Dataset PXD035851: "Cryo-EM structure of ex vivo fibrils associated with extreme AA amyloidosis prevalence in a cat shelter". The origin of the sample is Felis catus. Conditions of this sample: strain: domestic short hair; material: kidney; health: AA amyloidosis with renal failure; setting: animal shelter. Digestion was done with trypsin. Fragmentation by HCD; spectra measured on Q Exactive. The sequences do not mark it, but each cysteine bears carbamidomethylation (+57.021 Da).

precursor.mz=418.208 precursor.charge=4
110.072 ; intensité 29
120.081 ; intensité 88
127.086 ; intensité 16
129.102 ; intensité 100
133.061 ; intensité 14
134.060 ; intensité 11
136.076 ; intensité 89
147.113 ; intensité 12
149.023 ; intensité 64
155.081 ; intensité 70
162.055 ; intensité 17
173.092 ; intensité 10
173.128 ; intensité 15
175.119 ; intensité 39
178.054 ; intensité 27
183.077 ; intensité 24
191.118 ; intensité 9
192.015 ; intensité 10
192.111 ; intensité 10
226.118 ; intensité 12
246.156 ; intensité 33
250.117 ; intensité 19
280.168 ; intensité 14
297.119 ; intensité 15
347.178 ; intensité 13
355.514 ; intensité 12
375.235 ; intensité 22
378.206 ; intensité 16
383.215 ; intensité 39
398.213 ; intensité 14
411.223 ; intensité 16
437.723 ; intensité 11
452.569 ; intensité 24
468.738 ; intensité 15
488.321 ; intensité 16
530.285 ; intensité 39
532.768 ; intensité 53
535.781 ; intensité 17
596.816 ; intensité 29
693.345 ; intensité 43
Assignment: EANYKGADKYFHAR (prob. 99%)
Mods: none; Chemical formula: C75H108N22O22; Measured neutral mass: 1668.803 Da
Explained peaks:
- 175.12: y1 +R
- 246.16: y2 +A
- 383.22: y3 +H
- 192.11: y3++
- 530.29: y4 +F
- 693.35: y5 +Y
- 347.18: y5++
- 411.22: y6++ +K
- 468.74: y7++ +D
- 532.77: y9++ +GA
- 355.51: y9+++
- 596.82: y10++ +K
- 398.21: y10+++
- 452.57: y11+++ +Y
- 183.08: b2-H2O
- 297.12: b3-H2O
- 173.09: a2
- 110.07: Imm-H
- 120.08: Imm-F
- 136.08: Imm-Y